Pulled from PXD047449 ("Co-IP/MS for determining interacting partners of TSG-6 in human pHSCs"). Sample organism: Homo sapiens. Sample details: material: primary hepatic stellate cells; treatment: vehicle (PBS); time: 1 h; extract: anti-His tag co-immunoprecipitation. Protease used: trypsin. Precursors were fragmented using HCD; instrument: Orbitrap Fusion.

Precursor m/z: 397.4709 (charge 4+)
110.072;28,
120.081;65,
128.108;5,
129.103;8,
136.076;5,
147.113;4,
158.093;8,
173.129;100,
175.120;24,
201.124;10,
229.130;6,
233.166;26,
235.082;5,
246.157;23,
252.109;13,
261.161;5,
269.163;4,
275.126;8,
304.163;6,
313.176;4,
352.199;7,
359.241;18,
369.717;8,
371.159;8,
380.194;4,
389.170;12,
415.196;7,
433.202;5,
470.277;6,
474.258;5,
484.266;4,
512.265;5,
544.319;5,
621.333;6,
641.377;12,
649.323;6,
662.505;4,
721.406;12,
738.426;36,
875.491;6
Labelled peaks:
- y1, 175.120
- y2, 246.157
- y3, 359.241
- y5, 544.319
- y6, 641.377
- y7, 738.426
- y7^2+, 369.717
- y8, 875.491
- b2, 201.124
- y1-NH3, 158.093
- y2-NH3, 229.130
- y4-NH3, 470.277
- y7-NH3, 721.406
- a2, 173.129
- internal LF-CO, 233.166
- internal NH, 252.109
- internal LF, 261.161
- internal HH, 275.126
- internal PPGQ, 380.194
- internal NHH, 389.170
- internal FINH, 512.265
- Imm-H, 110.072
- Imm-F, 120.081
Shortlist:
1) SLFINHHPPGQIAR | very high
Modified residues: none; Calculated monoisotopic mass: 1585.8477 Da; Precursor mass error: +4.2 ppm; Intensity explained: 83%; Bonds covered: 8 of 13; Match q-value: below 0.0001